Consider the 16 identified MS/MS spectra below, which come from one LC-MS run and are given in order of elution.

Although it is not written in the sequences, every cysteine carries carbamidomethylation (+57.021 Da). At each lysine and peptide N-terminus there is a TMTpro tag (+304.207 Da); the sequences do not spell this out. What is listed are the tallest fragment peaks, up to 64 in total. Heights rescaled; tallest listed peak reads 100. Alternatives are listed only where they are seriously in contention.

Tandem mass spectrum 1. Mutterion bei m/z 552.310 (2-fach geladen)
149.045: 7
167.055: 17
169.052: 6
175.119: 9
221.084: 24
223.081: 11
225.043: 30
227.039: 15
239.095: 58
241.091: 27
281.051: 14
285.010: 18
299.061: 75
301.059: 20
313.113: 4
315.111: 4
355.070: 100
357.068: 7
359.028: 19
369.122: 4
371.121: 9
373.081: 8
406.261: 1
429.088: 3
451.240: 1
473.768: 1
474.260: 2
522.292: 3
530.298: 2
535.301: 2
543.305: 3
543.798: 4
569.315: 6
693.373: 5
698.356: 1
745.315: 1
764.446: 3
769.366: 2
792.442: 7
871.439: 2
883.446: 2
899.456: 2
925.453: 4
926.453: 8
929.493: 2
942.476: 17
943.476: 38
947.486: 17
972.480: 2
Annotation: y1 +R at 175.12 | y5 at 569.32 | y6 +E at 698.36 | b1 +T at 406.26 | b2 +E at 535.30 | b4 +TG at 693.37 | b5 +V at 792.44 | b6 +H at 929.49 | y4-NH3 at 451.24 | a5 at 764.45 | prec-H2O^2+ at 543.31 | prec-NH3^2+ at 543.80
Match: TETGVHR
P(correct): 90%
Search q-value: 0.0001; Precursor neutral mass: 1102.605 Da

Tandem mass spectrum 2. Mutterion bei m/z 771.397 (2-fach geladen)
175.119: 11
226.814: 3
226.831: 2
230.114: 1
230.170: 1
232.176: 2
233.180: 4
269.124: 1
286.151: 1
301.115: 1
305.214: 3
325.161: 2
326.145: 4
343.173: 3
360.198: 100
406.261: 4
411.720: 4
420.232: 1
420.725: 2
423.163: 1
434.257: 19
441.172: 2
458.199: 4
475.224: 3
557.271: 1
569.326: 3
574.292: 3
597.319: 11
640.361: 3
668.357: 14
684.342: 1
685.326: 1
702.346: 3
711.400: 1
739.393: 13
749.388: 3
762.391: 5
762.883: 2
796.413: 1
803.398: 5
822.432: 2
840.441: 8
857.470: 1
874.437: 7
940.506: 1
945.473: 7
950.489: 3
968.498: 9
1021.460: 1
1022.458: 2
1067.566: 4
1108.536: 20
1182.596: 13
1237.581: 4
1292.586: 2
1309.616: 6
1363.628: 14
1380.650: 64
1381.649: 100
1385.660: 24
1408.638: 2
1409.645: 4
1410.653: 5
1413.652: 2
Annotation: y1 +R at 175.12 | y3 +GQ at 360.20 | y4 +D at 475.22 | y5 +V at 574.29 | y6 +Q at 702.35 | y7 +T at 803.40 | y8 +A at 874.44 | y9 +A at 945.47 | y10 +Y at 1108.54 | b1 +E at 434.26 | b2 +Y at 597.32 | b3 +A at 668.36 | b4 +A at 739.39 | b5 +T at 840.44 | b6 +Q at 968.50 | b7 +V at 1067.57 | b8 +D at 1182.60 | y2-NH3 at 286.15 | y3-NH3 at 343.17 | y4-NH3 at 458.20 | y5-NH3 at 557.27 | y6-H2O at 684.34 | y6-NH3 at 685.33 | b5-H2O at 822.43 | b6-H2O at 950.49 | a1 at 406.26 | a2 at 569.33 | a3 at 640.36 | a4 at 711.40 | a6 at 940.51 | prec-H2O^2+ at 762.39 | prec-NH3^2+ at 762.88 | internal-TQ at 230.11 | internal-DGQ at 301.12 | tag ion at 305.21
Match: EYAATQVDGQR
P(correct): 99%
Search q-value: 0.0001; Precursor neutral mass: 1540.779 Da

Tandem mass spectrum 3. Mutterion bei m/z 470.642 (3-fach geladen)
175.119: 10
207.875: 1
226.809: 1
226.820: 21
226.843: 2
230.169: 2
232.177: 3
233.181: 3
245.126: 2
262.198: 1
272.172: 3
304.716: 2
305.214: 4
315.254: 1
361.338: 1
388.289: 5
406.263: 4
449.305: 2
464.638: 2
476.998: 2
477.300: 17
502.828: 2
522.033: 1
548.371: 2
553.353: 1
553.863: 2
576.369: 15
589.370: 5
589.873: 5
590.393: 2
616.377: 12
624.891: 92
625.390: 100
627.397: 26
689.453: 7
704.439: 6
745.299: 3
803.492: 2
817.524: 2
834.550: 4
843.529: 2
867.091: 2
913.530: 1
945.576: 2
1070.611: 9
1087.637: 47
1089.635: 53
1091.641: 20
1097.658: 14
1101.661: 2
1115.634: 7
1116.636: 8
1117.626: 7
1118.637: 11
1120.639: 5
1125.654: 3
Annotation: y1 +R at 175.12 | y4 +INK at 834.55 | y6^2+ +AV at 502.83 | b1 +T at 406.26 | b2 +A at 477.30 | b3 +V at 576.37 | b4 +I at 689.45 | b5 +N at 803.49 | y2-NH3 at 590.39 | y3-NH3 at 704.44 | y4-NH3 at 817.52 | a2 at 449.31 | a3 at 548.37 | prec-H2O^3+ at 464.64 | tag ion at 305.21
Match: TAVINKR
P(correct): 90%
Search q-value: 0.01; Precursor neutral mass: 1408.904 Da

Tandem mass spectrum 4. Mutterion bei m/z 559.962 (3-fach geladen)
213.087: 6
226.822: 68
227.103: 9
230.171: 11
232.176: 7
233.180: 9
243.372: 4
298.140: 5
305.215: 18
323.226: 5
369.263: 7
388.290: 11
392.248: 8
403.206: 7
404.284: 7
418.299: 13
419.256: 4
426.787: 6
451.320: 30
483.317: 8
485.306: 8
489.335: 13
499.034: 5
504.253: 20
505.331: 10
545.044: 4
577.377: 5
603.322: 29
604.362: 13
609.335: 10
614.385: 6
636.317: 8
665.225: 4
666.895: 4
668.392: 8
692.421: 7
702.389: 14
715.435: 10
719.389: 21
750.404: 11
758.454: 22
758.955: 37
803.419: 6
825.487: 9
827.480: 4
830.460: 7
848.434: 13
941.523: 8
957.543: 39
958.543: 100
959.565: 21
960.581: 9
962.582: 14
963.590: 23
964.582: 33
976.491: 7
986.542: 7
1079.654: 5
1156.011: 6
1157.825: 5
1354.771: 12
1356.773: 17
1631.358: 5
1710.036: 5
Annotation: y4 at 403.21 | y5 +T at 504.25 | y6 +V at 603.32 | y7 +V at 702.39 | b1 +L at 418.30 | b2 +A at 489.34 | b3 +D at 604.36 | b4 +D at 719.39 | b5 +E at 848.43 | b6 +Q at 976.49 | tag ion at 305.22
Match: LADDEQVVTNGGR
P(correct): 99%
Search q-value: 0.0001; Precursor neutral mass: 1676.864 Da

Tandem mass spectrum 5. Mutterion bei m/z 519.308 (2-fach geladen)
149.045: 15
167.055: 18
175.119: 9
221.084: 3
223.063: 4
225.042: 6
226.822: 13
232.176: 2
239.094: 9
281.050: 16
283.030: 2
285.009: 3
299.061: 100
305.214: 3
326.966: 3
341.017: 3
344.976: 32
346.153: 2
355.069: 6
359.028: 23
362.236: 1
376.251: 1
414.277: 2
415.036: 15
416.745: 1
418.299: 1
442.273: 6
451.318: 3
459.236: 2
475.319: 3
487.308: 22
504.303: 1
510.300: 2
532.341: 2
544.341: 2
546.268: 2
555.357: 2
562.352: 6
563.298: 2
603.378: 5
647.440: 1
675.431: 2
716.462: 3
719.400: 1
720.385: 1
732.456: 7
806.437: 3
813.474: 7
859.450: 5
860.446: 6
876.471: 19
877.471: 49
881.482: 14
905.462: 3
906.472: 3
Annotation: y1 +R at 175.12 | y5 at 563.30 | b1 +G at 362.24 | b2 +L at 475.32 | b3 +S at 562.35 | b4 +L at 675.43 | b5 +G at 732.46 | y3-NH3 at 346.15 | y4-NH3 at 459.24 | y5-NH3 at 546.27 | b3-H2O at 544.34 | a4 at 647.44 | prec-H2O^2+ at 510.30 | tag ion at 305.21
Match: GLSLGMR
P(correct): 90%
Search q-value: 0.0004; Precursor neutral mass: 1036.601 Da

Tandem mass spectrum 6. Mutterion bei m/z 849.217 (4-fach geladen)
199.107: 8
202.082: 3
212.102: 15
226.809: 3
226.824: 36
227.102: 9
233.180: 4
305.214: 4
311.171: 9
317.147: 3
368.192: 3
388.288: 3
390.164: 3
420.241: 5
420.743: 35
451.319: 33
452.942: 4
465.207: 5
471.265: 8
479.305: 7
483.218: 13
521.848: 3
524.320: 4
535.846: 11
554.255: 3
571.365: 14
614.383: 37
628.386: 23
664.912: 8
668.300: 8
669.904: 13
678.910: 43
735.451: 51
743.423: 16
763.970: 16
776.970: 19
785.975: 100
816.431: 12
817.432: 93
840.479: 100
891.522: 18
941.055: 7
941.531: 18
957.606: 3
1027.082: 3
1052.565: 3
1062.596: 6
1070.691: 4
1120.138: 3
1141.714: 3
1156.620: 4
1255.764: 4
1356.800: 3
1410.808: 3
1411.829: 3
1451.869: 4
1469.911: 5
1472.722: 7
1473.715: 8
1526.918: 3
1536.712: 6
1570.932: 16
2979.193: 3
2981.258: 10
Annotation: y1 +K at 451.32 | y2 +Y at 614.38 | y3 +E at 743.42 | y4 +P at 840.48 | y4^2+ at 420.74 | y5 +T at 941.53 | y5^2+ at 471.27 | y7 +SQ at 1156.62 | b3 +KGY at 957.61 | b3^2+ at 479.31 | b4 +I at 1070.69 | b4^2+ at 535.85 | b5 +A at 1141.71 | b5^2+ at 571.37 | b6 +N at 1255.76 | b6^2+ at 628.39 | b7 +T at 1356.80 | b7^2+ at 678.91 | b8 +L at 1469.91 | b8^2+ at 735.45 | b9 +T at 1570.93 | b9^2+ at 785.98 | b11^2+ +PN at 891.52 | b12^2+ +V at 941.06 | b14^2+ +GD at 1027.08 | b15^2+ +A at 1062.60 | y6-NH3 at 1052.57 | b7-H2O^2+ at 669.90 | b8-H2O at 1451.87 | b9-H2O^2+ at 776.97 | internal-TP at 199.11 | internal-NS at 202.08 | internal-PN at 212.10 | internal-PE at 227.10 | internal-PNV at 311.17 | internal-SQT at 317.15 | internal-PNVG at 368.19 | internal-PEY at 390.16 | internal-PNVGD at 483.22 | internal-PNVGDA at 554.26 | tag ion at 305.21
Match: KGYIANTLTPNVGDANSQTPEYK
P(correct): 99%
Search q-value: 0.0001; Precursor neutral mass: 3392.839 Da

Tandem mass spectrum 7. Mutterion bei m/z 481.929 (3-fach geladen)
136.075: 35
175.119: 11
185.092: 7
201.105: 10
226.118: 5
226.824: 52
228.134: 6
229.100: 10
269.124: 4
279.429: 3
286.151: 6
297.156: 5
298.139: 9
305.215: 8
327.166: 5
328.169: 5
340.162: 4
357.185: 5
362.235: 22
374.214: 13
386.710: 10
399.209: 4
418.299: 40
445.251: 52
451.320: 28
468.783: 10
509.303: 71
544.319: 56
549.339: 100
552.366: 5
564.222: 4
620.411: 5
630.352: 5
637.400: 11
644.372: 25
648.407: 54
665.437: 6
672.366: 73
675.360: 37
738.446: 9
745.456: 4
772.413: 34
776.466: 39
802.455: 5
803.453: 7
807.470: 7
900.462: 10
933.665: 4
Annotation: y1 +R at 175.12 | y3 +AQ at 374.21 | y4 +A at 445.25 | y5 +V at 544.32 | y6 +M at 675.36 | y7 +P at 772.41 | y7^2+ at 386.71 | b1 +G at 362.24 | b2 +F at 509.30 | b3 +Y at 672.37 | b5 +PM at 900.46 | y2-NH3 at 286.15 | y3-NH3 at 357.19 | a3 at 644.37 | internal-PM-CO at 201.11 | internal-PM at 229.10 | internal-PMV at 328.17 | imm. Y at 136.08 | tag ion at 305.22
Match: GFYPMVAAQR
P(correct): 99%
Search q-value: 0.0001; Precursor neutral mass: 1442.765 Da

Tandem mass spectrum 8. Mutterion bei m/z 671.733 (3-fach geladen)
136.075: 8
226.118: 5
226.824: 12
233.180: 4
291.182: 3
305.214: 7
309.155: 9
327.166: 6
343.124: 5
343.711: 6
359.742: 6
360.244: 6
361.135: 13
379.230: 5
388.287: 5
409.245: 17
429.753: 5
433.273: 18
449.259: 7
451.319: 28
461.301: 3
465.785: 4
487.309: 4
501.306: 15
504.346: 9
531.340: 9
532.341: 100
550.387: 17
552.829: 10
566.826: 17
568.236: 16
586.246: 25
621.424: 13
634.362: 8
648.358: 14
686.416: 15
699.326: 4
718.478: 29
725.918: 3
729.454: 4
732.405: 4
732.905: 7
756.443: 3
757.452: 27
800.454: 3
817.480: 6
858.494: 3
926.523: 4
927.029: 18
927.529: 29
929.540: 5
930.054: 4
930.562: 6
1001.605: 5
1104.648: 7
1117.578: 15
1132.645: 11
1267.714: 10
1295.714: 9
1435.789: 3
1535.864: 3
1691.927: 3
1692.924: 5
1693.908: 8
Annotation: y1 +K at 451.32 | y2 +V at 550.39 | y3 +A at 621.42 | y4 +P at 718.48 | y4^2+ at 359.74 | b1 +Q at 433.27 | b4 +RID at 817.48 | b4^2+ at 409.25 | b5 +L at 930.56 | b5^2+ at 465.79 | b6 +A at 1001.61 | b6^2+ at 501.31 | b7 +M at 1132.65 | b7^2+ at 566.83 | b8 +Y at 1295.71 | b8^2+ at 648.36 | b10^2+ +PA at 732.41 | b4-NH3 at 800.45 | a7 at 1104.65 | a8 at 1267.71 | imm. Y at 136.08 | tag ion at 305.21 | b10^2+ isotope at 732.91
Match: QRIDLAMYPAVK
P(correct): 99%
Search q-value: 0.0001; Precursor neutral mass: 2012.177 Da

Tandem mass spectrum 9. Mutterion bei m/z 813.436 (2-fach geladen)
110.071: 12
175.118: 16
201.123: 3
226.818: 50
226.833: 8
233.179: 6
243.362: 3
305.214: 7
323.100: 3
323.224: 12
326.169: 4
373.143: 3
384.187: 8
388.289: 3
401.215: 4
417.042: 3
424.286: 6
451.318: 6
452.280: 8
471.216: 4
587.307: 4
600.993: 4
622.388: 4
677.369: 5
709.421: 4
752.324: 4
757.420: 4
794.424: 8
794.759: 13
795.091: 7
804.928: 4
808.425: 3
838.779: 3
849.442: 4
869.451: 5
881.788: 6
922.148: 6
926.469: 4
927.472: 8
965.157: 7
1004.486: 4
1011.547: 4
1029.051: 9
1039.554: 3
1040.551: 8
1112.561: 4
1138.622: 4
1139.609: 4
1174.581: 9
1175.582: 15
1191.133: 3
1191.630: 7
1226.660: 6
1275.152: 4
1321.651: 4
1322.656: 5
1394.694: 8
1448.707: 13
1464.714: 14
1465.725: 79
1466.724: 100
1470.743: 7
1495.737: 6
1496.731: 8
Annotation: y1 +R at 175.12 | y3 +PE at 401.22 | y5 +VS at 587.31 | y7 +GL at 757.42 | y9 +SC at 1004.49 | y11 +GL at 1174.58 | b1 +F at 452.28 | b3 +GL at 622.39 | b4 +S at 709.42 | b5 +C at 869.45 | b6 +G at 926.47 | b7 +L at 1039.55 | b8 +V at 1138.62 | y3-NH3 at 384.19 | y4-NH3 at 471.22 | a1 at 424.29 | prec-NH3^2+ at 804.93 | tag ion at 305.21
Match: FGLSCGLVSPER
P(correct): 99%
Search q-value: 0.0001; Precursor neutral mass: 1624.857 Da

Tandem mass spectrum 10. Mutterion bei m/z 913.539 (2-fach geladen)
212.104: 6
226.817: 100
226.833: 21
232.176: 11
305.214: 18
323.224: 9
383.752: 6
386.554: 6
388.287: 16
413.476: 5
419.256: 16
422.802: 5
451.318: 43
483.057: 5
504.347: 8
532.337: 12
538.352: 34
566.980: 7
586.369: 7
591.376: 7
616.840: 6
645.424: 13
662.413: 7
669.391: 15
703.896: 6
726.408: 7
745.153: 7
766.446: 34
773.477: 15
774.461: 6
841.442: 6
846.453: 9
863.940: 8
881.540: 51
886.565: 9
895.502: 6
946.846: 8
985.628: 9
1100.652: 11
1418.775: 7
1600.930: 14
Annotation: y1 +K at 451.32 | y4 +AGM[+15.9949] at 726.41 | y5 +D at 841.44 | b1 +N at 419.26 | b2 +I at 532.34 | b3 +I at 645.42 | b4 +Q at 773.48 | b5 +L at 886.57 | b6 +V at 985.63 | b7 +D at 1100.65 | y3-CH4SO at 591.38 | y4-CH4SO at 662.41 | a2 at 504.35 | prec-CH4SO^2+ at 881.54 | tag ion at 305.21
Match: NIIQLVDAGM[+15.9949]K
P(correct): 99%
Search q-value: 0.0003; Precursor neutral mass: 1825.063 Da

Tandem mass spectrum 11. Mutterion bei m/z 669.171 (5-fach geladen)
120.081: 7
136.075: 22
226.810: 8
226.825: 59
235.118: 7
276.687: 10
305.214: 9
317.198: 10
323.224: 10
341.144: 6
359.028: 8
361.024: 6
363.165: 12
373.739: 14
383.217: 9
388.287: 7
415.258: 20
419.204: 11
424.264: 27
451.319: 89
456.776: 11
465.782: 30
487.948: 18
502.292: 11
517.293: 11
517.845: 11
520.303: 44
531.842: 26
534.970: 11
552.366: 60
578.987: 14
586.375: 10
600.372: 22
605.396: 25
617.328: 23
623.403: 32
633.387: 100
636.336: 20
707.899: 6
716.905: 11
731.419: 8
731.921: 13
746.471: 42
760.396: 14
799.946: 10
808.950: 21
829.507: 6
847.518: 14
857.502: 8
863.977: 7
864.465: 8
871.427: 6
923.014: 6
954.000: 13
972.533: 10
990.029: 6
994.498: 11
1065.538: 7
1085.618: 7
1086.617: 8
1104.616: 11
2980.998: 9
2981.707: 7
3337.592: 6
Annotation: y1 +K at 451.32 | y2 +T at 552.37 | y2^2+ at 276.69 | y3 +A at 623.40 | y5 +YA at 857.50 | y6 +D at 972.53 | y7 +L at 1085.62 | y10^2+ +PHL at 716.91 | y12^2+ +PS at 808.95 | y15^2+ +AYQ at 990.03 | b3 +GAS at 520.30 | b4 +I at 633.39 | b5 +I at 746.47 | b6 +T at 847.52 | y3-H2O at 605.40 | y10-H2O^2+ at 707.90 | y12-H2O^2+ at 799.95 | y13-H2O^2+ at 863.98 | y13-NH3^2+ at 864.47 | b2-H2O at 415.26 | b3-H2O at 502.29 | b6-H2O at 829.51 | b9-H2O at 1104.62 | internal-PH at 235.12 | internal-QAY at 363.17 | internal-PSPH at 419.20 | imm. Y at 136.08 | tag ion at 305.21 | y7 isotope at 1086.62
Match: GASIITTSSIQAYQPSPHLLDYAATK
P(correct): 99%
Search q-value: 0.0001; Precursor neutral mass: 3340.819 Da

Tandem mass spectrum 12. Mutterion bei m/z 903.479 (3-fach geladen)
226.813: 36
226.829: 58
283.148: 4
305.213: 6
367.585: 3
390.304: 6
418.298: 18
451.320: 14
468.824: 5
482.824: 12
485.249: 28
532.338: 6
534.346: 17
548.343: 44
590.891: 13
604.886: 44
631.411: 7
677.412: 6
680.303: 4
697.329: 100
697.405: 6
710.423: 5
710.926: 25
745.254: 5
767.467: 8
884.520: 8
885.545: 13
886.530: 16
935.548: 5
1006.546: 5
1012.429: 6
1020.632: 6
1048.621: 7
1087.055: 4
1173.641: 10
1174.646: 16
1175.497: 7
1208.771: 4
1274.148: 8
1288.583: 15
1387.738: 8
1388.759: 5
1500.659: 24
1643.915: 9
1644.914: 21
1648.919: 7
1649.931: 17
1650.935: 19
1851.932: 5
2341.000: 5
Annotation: y3 +FYR at 485.25 | y5 +PD at 697.33 | y8 +AED at 1012.43 | y9 +Y at 1175.50 | y10 +L at 1288.58 | y12 +PD at 1500.66 | b1 +I at 418.30 | b3^2+ +KN at 482.82 | b4^2+ +M at 548.34 | b5 +L at 1208.77 | b5^2+ at 604.89 | b7^2+ +PD at 710.93 | b8^2+ +L at 767.47 | b10^2+ +YA at 884.52 | b12^2+ +ED at 1006.55 | y5-NH3 at 680.30 | a1 at 390.30 | tag ion at 305.21
Match: IKNMLPDLYAEDPDFYR
P(correct): 99%
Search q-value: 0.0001; Precursor neutral mass: 2707.415 Da

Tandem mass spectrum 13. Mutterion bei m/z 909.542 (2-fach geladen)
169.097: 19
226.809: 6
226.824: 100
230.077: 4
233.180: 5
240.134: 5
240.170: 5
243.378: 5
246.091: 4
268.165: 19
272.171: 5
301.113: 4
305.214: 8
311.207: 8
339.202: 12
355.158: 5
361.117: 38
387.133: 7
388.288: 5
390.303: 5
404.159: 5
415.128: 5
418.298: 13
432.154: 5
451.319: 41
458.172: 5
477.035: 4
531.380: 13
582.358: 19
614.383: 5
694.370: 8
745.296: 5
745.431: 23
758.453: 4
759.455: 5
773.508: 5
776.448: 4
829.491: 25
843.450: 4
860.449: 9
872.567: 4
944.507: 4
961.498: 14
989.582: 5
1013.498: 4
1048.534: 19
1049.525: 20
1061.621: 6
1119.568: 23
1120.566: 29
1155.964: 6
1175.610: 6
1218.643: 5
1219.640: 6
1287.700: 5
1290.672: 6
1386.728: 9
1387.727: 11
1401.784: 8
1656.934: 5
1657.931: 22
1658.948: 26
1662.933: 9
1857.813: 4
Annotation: y2 +PR at 272.17 | y6 at 758.45 | y7 +A at 829.49 | y11 at 1287.70 | b1 +L at 418.30 | b2 +L at 531.38 | b4 +IE at 773.51 | b6 +TD at 989.58 | a1 at 390.30 | tag ion at 305.21
Match: LLIETDAPYLLPR
P(correct): 90%
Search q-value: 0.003; Precursor neutral mass: 1817.069 Da

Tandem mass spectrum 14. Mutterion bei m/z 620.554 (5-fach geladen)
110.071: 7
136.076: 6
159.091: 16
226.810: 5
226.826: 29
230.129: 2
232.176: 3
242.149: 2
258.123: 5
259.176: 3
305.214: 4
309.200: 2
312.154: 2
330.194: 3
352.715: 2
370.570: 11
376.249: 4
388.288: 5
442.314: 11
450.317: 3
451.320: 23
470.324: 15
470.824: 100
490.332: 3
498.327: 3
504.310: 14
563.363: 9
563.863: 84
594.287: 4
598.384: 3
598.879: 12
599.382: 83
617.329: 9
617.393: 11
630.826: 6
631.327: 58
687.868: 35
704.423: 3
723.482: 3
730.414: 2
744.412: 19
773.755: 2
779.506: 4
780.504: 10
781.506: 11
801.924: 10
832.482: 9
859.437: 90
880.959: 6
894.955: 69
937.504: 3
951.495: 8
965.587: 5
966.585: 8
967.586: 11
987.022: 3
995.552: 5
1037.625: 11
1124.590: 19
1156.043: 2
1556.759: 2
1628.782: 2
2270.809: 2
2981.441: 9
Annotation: y1 +K at 451.32 | y2^2+ +K at 442.31 | y3^2+ +G at 470.82 | y4^2+ +W at 563.86 | y5^2+ +A at 599.38 | b1 +A at 376.25 | b3 +AG at 504.31 | b4 +L at 617.39 | b5 +S at 704.42 | b6 +Q at 832.48 | b7 +Y at 995.55 | b8 +E at 1124.59 | b9^2+ +H at 631.33 | b10^2+ +L at 687.87 | b11^2+ +I at 744.41 | b12^2+ +D at 801.92 | b13^2+ +D at 859.44 | b14^2+ +A at 894.96 | b15^2+ +I at 951.50 | b16^2+ +A at 987.02 | internal-AW-CO at 230.13 | internal-AGL at 242.15 | internal-AW at 258.12 | internal-GK at 490.33 | imm. H at 110.07 | imm. Y at 136.08 | imm. W at 159.09 | tag ion at 305.21
Match: AAGLSQYEHLIDDAIAWGKK
P(correct): 99%
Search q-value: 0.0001; Precursor neutral mass: 3097.734 Da

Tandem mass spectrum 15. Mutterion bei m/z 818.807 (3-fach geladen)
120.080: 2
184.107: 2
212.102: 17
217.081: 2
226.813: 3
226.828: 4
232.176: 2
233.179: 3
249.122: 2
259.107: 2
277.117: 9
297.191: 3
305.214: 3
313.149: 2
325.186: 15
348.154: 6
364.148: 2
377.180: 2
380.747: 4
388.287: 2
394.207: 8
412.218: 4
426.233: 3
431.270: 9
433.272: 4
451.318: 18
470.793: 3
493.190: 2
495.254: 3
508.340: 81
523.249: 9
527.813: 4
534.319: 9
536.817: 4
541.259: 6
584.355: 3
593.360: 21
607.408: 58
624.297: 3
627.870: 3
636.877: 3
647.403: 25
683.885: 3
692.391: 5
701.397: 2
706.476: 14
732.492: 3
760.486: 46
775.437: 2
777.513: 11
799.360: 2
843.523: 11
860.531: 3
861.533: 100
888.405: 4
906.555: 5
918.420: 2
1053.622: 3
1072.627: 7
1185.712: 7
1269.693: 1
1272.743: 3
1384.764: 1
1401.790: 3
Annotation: y1 +K at 451.32 | y2 +G at 508.34 | y3 +V at 607.41 | y4 +V at 706.48 | y5 +A at 777.51 | y6 +E at 906.56 | y7 +F at 1053.62 | y9 +SE at 1269.69 | b2 +GA at 433.27 | b3 +T at 534.32 | b4 +L at 647.40 | b5 +L at 760.49 | b6 +T at 861.53 | b8 +PN at 1072.63 | b9 +L at 1185.71 | b10 +S at 1272.74 | b11 +E at 1401.79 | y5-NH3^2+ at 380.75 | b6-H2O at 843.52 | b11-NH3 at 1384.76 | a5 at 732.49 | internal-PN-CO at 184.11 | internal-PN at 212.10 | internal-SE at 217.08 | internal-EF-CO at 249.12 | internal-EF-H2O at 259.11 | internal-EF at 277.12 | internal-TPN at 313.15 | internal-PNL at 325.19 | internal-FEA at 348.15 | internal-SEF at 364.15 | internal-PNLS at 412.22 | internal-LTPN at 426.23 | internal-SEFE at 493.19 | internal-PNLSE at 541.26 | imm. F at 120.08 | tag ion at 305.21
Match: GATLLTPNLSEFEAVVGK
P(correct): 99%
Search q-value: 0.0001; Precursor neutral mass: 2453.399 Da

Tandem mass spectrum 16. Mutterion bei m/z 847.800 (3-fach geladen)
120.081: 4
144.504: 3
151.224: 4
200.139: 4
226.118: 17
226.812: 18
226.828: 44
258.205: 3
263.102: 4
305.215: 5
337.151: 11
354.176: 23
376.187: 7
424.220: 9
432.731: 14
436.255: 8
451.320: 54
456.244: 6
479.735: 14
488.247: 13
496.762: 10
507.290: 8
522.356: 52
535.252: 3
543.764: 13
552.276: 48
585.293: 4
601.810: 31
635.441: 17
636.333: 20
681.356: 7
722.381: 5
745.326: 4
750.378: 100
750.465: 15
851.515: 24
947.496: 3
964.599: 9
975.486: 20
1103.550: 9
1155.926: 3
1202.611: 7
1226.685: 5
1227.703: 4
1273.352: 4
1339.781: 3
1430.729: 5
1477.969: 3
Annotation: y1 +K at 451.32 | y2 +A at 522.36 | y3 +L at 635.44 | y4 +D at 750.47 | y5 +T at 851.52 | y6 +L at 964.60 | y8 +DF at 1226.69 | y9 +L at 1339.78 | b1 +M at 436.26 | b2 +A at 507.29 | b3 +E at 636.33 | b4 +N at 750.38 | b6 +PQ at 975.49 | b7 +Q at 1103.55 | b8 +V at 1202.61 | b10 +LD at 1430.73 | a4 at 722.38 | a6 at 947.50 | internal-PQ at 226.12 | internal-DF at 263.10 | internal-PQQ at 354.18 | internal-LDF at 376.19 | internal-QVLD at 456.24 | internal-PQQVLD at 681.36 | imm. F at 120.08 | tag ion at 305.22
Match: MAENPQQVLDFLTDLAK
P(correct): 99%
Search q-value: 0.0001; Precursor neutral mass: 2540.378 Da

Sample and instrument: Protein digestion was performed with trypsin. Data were collected on Orbitrap Fusion Lumos.